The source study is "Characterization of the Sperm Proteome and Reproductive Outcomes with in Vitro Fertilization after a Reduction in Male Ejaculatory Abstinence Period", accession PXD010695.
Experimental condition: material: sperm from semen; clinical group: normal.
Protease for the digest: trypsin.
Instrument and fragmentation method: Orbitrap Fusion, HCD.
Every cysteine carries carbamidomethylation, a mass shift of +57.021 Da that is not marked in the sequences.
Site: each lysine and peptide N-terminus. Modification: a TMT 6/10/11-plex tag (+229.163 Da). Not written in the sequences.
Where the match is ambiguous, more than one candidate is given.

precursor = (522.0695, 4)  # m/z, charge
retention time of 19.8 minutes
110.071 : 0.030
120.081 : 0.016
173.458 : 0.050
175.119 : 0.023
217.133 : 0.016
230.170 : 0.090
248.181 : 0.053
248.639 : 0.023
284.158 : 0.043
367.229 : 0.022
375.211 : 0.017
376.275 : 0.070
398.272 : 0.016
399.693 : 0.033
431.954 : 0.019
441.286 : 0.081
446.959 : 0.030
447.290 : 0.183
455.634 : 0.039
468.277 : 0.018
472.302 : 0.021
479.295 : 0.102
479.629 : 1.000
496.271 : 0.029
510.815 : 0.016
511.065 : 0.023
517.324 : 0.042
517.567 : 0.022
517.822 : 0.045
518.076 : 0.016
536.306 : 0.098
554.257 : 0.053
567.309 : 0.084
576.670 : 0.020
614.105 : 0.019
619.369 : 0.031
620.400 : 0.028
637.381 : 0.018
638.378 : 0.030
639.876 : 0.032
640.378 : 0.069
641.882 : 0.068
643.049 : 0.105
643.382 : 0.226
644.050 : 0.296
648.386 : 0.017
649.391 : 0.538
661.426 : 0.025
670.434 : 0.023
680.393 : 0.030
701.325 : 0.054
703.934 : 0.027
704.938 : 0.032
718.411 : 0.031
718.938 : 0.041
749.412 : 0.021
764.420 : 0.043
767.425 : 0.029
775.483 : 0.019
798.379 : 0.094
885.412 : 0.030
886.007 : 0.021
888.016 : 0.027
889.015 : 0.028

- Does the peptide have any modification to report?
  Yes - deamidation on N6.

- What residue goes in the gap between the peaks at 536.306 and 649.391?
  They sit 113.085 apart, and that matches leucine or isoleucine (L/I) (residue mass 113.084).

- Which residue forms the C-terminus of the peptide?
  It is lysine (K).

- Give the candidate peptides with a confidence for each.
  KTKFEN(deam)LCK (fairly confident, 95%)

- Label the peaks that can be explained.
  376.275 is y1, 536.306 is y2, 649.391 is y3, 764.420 is y4, 398.272 is b4³⁺, 661.426 is b5²⁺, 441.286 is b5³⁺, 718.938 is b6²⁺, 479.629 is b6³⁺, 775.483 is b7²⁺, 517.324 is b7³⁺, 517.567 is precursor-H2O⁴⁺, 120.081 is Imm-F, 230.170 is intact tag, 517.822 is precursor-H2O⁴⁺ isotope, 518.076 is precursor-H2O⁴⁺ 2nd isotope

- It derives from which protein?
  Putative heat shock protein HSP 90-alpha A5 (HSP90AA5P, Q58FG0), residues 250 to 258 (other genes whose proteins hold it: 1).

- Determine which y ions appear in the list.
  y1, y2, y3 and y4.